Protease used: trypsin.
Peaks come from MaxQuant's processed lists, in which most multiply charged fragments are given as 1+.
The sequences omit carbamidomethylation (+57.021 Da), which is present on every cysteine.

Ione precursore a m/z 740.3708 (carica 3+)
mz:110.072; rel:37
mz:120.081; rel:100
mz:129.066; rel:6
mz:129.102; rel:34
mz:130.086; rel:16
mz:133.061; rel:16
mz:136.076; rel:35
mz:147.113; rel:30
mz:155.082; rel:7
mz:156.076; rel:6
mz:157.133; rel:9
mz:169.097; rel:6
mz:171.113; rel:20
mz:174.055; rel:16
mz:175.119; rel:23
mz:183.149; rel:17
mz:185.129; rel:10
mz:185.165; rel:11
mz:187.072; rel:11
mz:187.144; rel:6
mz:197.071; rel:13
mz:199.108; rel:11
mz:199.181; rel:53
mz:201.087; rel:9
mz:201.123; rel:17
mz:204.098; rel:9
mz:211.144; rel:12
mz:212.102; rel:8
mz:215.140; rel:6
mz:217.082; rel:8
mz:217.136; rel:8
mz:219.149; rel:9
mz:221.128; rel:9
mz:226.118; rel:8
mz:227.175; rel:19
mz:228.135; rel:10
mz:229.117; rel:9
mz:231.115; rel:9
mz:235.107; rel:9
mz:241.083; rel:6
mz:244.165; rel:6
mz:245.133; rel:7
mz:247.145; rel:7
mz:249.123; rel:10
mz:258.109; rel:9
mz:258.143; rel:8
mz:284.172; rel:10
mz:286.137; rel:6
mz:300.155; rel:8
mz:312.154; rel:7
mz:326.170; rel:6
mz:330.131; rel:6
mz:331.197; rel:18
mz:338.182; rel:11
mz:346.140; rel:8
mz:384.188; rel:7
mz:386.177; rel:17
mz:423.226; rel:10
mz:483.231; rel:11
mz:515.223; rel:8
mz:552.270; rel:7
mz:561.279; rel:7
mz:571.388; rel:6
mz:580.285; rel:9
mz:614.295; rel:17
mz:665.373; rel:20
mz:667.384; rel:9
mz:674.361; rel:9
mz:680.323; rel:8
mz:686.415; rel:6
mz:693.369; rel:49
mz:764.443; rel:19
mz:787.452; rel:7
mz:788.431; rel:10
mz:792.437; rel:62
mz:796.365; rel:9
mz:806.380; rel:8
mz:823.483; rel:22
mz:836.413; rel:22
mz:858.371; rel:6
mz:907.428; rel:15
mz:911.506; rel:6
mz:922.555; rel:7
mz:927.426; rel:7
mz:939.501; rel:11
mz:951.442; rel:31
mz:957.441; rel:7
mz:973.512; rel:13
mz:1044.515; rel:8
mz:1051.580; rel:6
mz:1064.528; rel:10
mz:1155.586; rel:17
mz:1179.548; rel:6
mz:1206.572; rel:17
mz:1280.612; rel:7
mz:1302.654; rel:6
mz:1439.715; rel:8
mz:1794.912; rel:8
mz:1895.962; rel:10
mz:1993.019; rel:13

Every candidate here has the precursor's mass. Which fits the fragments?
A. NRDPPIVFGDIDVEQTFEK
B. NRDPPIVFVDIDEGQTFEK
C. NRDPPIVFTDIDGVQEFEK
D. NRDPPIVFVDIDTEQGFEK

Final answer: C, NRDPPIVFTDIDGVQEFEK. Ion matches (b and y): 9 for A, 9 for B, 16 for C and 9 for D.

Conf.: 99%
Peak assignments: 147.113 is y1; 423.226 is y3; 552.270 is y4; 680.323 is y5; 836.413 is y7; 951.442 is y8; 1064.528 is y9; 1179.548 is y10; 1280.612 is y11; 386.177 is b3; 483.231 is b4; 580.285 is b5; 693.369 is b6; 792.437 is b7; 939.501 is b8; 1155.586 is b10; 129.102 is y1-H2O; 130.086 is y1-NH3; 258.143 is y2-H2O; 1044.515 is y18-NH3++; 338.182 is b6-H2O++; 665.373 is a6; 764.443 is a7; 911.506 is a8; 120.081 is immonium F